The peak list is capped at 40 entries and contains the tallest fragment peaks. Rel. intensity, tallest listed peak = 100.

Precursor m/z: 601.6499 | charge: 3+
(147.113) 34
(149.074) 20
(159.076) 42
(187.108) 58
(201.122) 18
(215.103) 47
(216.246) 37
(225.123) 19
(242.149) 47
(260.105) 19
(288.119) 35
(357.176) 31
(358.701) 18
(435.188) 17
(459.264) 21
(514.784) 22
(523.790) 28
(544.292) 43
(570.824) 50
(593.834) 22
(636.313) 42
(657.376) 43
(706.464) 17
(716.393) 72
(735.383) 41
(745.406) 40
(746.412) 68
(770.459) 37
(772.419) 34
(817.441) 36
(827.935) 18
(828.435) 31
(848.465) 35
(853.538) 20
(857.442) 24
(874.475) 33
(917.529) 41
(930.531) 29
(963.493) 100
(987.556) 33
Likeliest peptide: MQDLEAK(+57.02)LTPETLTR, speculative
Observed mass: 1801.928 Da
Explained peaks: 716.393 y_6; 817.441 y_7; 772.419 y_13++; 828.435 y_14-NH3++ isotope; 930.531 y_8; 260.105 b_2; 827.935 y_14-NH3++; 358.701 y_6++

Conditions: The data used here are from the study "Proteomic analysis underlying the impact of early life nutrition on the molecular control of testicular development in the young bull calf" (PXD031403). The sample was obtained from Bos taurus. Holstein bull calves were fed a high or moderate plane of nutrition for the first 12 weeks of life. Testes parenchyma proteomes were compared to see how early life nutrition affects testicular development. The sample: material: testes parenchyma. The proteins underwent trypsin digestion. Acquisition: HCD on Q Exactive.